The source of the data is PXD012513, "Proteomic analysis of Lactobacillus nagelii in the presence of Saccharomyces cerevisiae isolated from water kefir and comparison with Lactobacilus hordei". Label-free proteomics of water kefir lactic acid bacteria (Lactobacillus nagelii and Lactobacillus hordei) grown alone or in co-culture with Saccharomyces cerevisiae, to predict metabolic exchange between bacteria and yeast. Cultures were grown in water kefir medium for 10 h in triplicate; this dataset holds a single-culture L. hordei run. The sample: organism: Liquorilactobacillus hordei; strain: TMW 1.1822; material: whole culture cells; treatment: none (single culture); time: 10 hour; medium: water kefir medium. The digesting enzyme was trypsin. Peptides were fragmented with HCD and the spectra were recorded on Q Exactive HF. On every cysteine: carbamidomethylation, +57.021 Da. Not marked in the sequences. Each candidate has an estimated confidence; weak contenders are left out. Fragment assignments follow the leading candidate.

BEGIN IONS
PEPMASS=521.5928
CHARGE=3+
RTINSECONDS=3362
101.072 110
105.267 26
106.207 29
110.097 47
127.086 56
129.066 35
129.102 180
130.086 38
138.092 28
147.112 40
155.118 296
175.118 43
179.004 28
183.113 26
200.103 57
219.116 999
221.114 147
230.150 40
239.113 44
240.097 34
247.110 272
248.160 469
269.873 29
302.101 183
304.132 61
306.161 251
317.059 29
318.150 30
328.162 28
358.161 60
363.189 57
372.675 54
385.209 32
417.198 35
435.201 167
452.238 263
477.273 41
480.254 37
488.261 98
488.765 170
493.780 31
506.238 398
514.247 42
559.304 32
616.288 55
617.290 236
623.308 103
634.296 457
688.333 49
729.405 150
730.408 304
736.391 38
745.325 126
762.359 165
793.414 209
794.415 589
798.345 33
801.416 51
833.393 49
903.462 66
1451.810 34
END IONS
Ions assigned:
175.118 → y1
306.161 → y2
435.201 → y3
506.238 → y4
634.296 → y5
762.359 → y6
833.393 → y7
417.198 → y7(2+)
617.290 → b5
801.416 → b7
616.288 → y5-H2O
745.325 → y6-NH3
372.675 → y6-H2O(2+)
328.162 → int(AQQ)
358.161 → int(DIE)
101.072 → imm Q
Call: MKDIEIAQQAEMR - confident
Mods: none
Error: -1.7 ppm
Bonds covered: 8 of 12
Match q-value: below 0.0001
Precursor neutral mass: 1561.757 Da
Order not shown by the fragments: M1-E5
Apparently also in the isolation window: M[Oxidation]VGIM[Oxidation]LDTK, 2+, precursor 520.26. Ions: y1 147.112, b2 247.110, y2 248.160, b3 304.132, y3 363.189, y5 623.308, y6 736.391, y7 793.414